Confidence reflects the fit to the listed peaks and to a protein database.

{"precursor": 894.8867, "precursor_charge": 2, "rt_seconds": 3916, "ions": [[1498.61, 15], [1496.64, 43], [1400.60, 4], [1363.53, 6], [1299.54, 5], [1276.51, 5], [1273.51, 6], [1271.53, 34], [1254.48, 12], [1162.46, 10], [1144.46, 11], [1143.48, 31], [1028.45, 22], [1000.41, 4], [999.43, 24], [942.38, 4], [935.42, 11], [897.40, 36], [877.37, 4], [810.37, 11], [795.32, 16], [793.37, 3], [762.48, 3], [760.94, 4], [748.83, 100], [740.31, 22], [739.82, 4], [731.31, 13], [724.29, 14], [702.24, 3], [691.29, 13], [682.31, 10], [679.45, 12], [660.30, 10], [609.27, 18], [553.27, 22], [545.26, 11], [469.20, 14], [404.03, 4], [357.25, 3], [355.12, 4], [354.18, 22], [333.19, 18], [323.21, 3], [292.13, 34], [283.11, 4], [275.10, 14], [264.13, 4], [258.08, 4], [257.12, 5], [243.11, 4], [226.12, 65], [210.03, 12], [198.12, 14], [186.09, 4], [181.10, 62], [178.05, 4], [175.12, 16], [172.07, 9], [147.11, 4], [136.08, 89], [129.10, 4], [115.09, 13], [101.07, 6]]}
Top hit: YQPQQDMSQEGYGTR as its M+1 isotope
Confidence in the match: 90%
Alternative assignments: none found
PTMs: none; Explained intensity: 64%; Backbone bonds with an ion: 10 of 14; Measured neutral mass: 1787.759 Da (M+1 peak); Stretches of unproven order: Y1-Q2, P3-Q4, G11-Y12, G13-T14
Annotated peaks: immonium Q 101.07; immonium Y 136.08; y(1) 175.12; int. QP-CO 198.12; int. QP 226.12; int. QQ 257.12; a(2) 264.13; b(2)-NH3 275.10; b(2) 292.13; y(3) 333.19; int. QPQ 354.18; int. PQQD 469.20; y(5) 553.27; y(6) 682.31; y(12)-H2O++ 691.29; y(13)-H2O++ 739.82; y(13)-NH3++ 740.31; y(13)++ 748.83; y(7) 810.37; y(8) 897.40; y(9) 1028.45; y(10) 1143.48; y(11) 1271.53; y(13) 1496.64

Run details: The sample was obtained from Homo sapiens. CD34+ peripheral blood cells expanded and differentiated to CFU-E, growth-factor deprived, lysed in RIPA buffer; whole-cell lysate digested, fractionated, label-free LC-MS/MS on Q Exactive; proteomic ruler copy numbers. Enzyme used for proteolysis: trypsin. Frag. method: HCD.